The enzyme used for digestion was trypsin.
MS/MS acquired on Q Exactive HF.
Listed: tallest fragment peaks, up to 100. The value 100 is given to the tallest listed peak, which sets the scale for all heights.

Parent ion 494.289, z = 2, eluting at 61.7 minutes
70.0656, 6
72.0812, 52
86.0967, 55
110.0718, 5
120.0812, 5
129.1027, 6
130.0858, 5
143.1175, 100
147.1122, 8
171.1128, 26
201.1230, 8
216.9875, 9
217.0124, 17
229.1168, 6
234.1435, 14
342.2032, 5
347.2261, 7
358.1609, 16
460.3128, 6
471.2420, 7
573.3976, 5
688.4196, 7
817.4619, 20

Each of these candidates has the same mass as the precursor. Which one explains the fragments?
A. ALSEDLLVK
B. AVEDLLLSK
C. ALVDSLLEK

Candidate B: AVEDLLLSK.

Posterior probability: 0.99
Peak labels: {"147.11": "y1 +K", "234.14": "y2 +S", "347.23": "y3 +L", "460.31": "y4 +L", "573.40": "y5 +L", "688.42": "y6 +D", "817.46": "y7 +E", "171.11": "b2 +AV", "129.10": "y1-H2O", "130.09": "y1-NH3", "143.12": "a2", "201.12": "internal LS", "229.12": "internal VE", "342.20": "internal DLL", "358.16": "internal EDL", "471.24": "internal EDLL", "72.08": "immonium V", "86.10": "immonium L/I"}